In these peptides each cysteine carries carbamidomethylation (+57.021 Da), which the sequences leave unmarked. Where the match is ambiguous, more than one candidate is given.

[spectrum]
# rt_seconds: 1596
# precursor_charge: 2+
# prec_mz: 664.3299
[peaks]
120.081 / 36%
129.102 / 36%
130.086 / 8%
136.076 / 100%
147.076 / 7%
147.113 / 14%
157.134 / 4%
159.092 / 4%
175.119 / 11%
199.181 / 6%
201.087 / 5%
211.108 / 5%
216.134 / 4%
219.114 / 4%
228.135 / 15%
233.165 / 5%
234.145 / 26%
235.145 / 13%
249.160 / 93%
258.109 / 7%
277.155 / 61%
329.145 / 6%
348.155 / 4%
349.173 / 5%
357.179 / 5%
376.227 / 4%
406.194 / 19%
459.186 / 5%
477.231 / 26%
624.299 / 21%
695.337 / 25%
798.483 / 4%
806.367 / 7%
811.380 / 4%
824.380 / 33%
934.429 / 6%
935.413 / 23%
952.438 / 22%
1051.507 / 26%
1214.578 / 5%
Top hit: LYVQEAFAGDSK (confidence 99%)
PTMs: none; Error: -0.3 ppm; Backbone bonds with an ion: 11 of 11; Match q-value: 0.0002; Protein match: Neprilysin (MME, A0A8V0XAX6); Location: 478-489; Neutral mass: 1326.645 Da
Ions assigned:
Imm-F	120.08
y1-18	129.10
y1-17	130.09
Imm-Y	136.08
y1	147.11
int. EA	201.09
y2-18	216.13
int. AF	219.11
int. VQ	228.14
y2	234.15
a2	249.16
int. QE	258.11
b2	277.16
int. QEA	329.15
int. EAF	348.16
y3	349.17
int. VQE	357.18
b3	376.23
y4	406.19
y5	477.23
y6	624.30
y7	695.34
y8-18	806.37
y8	824.38
y9-18	934.43
y9-17	935.41
y9	952.44
y10	1051.51
y11	1214.58

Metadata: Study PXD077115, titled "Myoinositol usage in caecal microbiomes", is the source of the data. Origin (species): Gallus gallus. The study asks how gut bacteria of laying hens use myo-inositol, using anaerobic enrichment cultures from ileal and caecal digesta of three hens grown in minimal medium without myo-inositol, with unlabelled myo-inositol or with 13C-labelled myo-inositol. Cultures were sampled over a 36 h time course for metaproteomics with protein stable-isotope probing and 13C-NMR metabolomics. Conditions of this sample: material: enrichment culture cell pellet from caecal digesta; treatment: 13C-labelled myo-inositol, 1 mM; dose: 1 mM; time: 8 hour incubation; medium: anaerobic minimal medium, 39 °C. Digestion of the proteins employed trypsin. MS instrument: Q Exactive HF | fragmentation: HCD.